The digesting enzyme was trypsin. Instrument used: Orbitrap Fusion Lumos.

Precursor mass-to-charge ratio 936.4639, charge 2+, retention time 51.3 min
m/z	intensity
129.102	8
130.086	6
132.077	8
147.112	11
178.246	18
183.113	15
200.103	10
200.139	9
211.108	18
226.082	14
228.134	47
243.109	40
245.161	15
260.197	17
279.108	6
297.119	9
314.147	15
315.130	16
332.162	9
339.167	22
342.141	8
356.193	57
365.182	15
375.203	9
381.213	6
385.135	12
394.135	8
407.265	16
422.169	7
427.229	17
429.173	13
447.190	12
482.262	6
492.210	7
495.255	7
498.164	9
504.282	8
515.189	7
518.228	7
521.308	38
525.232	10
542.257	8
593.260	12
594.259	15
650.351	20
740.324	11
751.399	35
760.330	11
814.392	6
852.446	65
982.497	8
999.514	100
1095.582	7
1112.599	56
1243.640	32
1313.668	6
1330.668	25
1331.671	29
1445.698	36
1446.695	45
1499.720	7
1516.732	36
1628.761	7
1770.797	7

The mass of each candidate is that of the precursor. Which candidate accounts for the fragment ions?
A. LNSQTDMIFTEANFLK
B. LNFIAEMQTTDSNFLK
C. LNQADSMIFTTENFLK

Best fit: C
Count the b and y ions that match: 5 for A, 6 for B and 18 for C.

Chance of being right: 0.99
Annotated peaks: y8 999.51; y7 852.45; b3 356.19; y9 1112.60; b2 228.13; y12 iso1 1446.70; internal NQ 243.11; y4 521.31; y12 1445.70; y13 1516.73; y6 751.40; y10 1243.64; y11 iso1 1331.67; y11 1330.67; b3-NH3 339.17; y5 650.35; b2-NH3 211.11; b4 427.23; y2 260.20; internal QAD 315.13; y3 407.27; internal NQA 314.15; internal NQAD 429.17; internal DSMI 447.19; y1 147.11; b7 760.33; internal QA 200.10; b5-NH3 525.23; a2 200.14; internal SMI 332.16; internal NFL 375.20; y4-NH3 504.28; y8-NH3 982.50; b5 542.26; y1-H2O 129.10; y9-NH3 1095.58; internal TENF 492.21; y13-NH3 1499.72; y1-NH3 130.09; y14-NH3^2+ 814.39